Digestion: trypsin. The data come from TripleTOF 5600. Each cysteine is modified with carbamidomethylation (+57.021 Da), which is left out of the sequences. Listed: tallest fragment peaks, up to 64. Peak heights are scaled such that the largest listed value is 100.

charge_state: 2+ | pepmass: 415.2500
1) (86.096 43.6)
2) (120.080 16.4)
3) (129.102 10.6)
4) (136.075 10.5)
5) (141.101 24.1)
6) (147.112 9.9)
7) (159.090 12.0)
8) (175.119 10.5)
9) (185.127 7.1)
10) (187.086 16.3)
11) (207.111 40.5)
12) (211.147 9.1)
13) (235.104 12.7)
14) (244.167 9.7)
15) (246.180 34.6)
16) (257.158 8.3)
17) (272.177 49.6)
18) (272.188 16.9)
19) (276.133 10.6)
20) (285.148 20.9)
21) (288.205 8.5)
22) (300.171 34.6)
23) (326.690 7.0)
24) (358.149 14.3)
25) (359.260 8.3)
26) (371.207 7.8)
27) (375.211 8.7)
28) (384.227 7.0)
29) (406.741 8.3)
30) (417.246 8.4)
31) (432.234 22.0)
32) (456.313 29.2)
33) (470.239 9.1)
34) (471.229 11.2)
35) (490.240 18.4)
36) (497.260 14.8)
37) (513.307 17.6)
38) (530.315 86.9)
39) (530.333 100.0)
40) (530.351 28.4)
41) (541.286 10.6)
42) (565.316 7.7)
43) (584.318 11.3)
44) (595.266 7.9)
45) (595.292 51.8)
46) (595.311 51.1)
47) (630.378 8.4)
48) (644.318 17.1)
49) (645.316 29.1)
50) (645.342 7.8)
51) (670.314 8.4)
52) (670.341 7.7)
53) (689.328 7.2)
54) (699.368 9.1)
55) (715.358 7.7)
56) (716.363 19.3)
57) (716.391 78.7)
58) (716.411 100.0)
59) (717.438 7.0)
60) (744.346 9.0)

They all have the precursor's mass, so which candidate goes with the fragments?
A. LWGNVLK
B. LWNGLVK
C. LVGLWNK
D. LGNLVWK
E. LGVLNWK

B, i.e. LWNGLVK. Looking at matched b and y ions, we get 6 for A, 8 for B, 2 for C, 2 for D and 2 for E.

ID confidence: 0.98
Ions assigned:
- 147.112: y1
- 246.180: y2
- 359.260: y3
- 530.333: y5
- 716.411: y6
- 300.171: b2
- 471.229: b4
- 584.318: b5
- 129.102: y1-18
- 513.307: y5-17
- 257.158: y5-17^2+
- 272.177: a2
- 406.741: prec-17^2+
- 358.149: internal WNG
- 86.096: Imm-L/I
- 159.090: Imm-W